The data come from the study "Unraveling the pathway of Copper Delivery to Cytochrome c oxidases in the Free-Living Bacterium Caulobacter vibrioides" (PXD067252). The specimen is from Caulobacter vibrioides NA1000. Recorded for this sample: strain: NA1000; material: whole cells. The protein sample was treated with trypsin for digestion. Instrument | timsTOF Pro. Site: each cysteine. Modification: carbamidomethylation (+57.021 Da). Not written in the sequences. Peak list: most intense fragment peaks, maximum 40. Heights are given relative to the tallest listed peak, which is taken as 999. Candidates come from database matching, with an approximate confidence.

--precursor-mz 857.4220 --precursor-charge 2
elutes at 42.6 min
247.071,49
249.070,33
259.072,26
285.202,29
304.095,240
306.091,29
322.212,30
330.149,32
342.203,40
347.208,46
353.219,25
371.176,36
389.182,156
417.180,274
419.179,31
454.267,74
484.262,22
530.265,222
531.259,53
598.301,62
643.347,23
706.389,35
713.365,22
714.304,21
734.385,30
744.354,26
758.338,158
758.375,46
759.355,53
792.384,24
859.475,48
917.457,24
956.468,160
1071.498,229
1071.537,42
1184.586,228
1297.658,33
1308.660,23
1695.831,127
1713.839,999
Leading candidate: DMGLILDVVCNHTAR (prob. 0.99)
Intensity explained: 78%; Source protein: Amylosucrase SucB (CCNA_01193, A0A0H3C6Q6); Location: 159-173; Protein's organism: Caulobacter vibrioides
Fragment matches: 1713.839 -> p; 417.180 -> b4; 304.095 -> b3; 1071.498 -> y9; 1184.586 -> y10; 530.265 -> b5; 956.468 -> y8; 758.338 -> y6; 389.182 -> a4; 598.301 -> y5; 247.071 -> b2; 347.208 -> y3; 758.375 -> b7; 342.203 -> int(ILD); 1297.658 -> y11; 734.385 -> y13++; 643.347 -> b6; 484.262 -> y4